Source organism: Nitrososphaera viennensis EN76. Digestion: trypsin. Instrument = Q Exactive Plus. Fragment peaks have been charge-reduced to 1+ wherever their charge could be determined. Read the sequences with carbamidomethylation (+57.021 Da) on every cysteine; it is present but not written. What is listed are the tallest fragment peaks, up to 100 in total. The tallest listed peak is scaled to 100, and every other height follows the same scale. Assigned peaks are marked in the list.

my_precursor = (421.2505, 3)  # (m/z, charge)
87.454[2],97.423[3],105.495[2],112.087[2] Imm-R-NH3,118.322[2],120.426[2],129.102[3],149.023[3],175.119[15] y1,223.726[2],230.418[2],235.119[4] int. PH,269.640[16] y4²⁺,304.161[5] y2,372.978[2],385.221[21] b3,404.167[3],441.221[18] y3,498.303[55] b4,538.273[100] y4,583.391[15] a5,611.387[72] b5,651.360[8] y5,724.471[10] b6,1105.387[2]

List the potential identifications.
RLDLIIPHER
Certainty: 0.99

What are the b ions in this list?
b3, b4, b5 and b6.

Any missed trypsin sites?
n = 1; after R1.